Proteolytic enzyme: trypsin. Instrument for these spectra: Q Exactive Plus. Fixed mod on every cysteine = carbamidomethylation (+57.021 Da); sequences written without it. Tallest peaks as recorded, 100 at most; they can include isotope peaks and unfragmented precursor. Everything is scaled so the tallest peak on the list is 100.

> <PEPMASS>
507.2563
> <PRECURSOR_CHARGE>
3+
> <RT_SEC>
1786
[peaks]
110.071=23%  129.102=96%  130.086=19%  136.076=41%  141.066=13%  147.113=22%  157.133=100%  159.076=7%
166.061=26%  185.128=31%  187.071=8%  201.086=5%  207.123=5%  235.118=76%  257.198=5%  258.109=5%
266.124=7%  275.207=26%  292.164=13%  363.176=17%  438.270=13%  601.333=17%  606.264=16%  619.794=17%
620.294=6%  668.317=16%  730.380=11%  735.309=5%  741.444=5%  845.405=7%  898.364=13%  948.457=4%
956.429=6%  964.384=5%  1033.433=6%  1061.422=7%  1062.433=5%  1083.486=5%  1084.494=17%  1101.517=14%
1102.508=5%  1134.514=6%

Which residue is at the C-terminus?
Lysine, symbol K.

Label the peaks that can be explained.
- imm(H), 110.071
- y1-H2O, 129.102
- y1-NH3, 130.086
- imm(Y), 136.076
- y1, 147.113
- a2, 157.133
- b2, 185.128
- internal PH-CO, 207.123
- internal PH, 235.118
- y2-H2O, 257.198
- internal HQ, 266.124
- y2, 275.207
- internal YK, 292.164
- internal PHQ, 363.176
- y3, 438.270
- y4, 601.333
- internal PHQQD, 606.264
- y9^2, 619.794
- y9^2 M+1, 620.294
- y10^2, 668.317
- y5, 730.380
- internal PHQQDE, 735.309
- y6, 845.405
- y7-NH3, 956.429
- y8-NH3, 1084.494
- y8, 1101.517

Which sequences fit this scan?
{"LAPHQQDEYYKK": "99%"}